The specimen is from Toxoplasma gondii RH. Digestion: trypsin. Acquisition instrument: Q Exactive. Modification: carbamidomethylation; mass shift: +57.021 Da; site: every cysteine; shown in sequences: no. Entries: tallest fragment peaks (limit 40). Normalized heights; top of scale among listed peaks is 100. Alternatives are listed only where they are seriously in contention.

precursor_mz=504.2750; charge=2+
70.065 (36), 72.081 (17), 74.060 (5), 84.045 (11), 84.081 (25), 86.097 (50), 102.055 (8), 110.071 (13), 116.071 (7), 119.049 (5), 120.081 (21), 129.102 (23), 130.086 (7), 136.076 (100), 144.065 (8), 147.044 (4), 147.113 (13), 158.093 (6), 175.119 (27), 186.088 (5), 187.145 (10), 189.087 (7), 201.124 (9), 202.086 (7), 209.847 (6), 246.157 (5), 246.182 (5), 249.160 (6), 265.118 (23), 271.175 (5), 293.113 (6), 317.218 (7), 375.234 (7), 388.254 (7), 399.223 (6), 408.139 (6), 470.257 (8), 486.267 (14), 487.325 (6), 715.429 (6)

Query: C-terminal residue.
Lysine (K).

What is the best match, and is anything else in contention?
YEDIVAAVK (0.99)

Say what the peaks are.
72.081 → Imm-V
84.045 → Imm-E-H2O
84.081 → Imm-K-NH3
86.097 → Imm-L/I
102.055 → Imm-E
129.102 → y1-H2O+
130.086 → y1-NH3+
136.076 → Imm-Y
147.113 → y1+
246.182 → y2+
265.118 → a2+
293.113 → b2+
317.218 → y3+
388.254 → y4+
399.223 → internal DIVA
408.139 → b3+
487.325 → y5+
715.429 → y7+

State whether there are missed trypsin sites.
Missed sites: 0.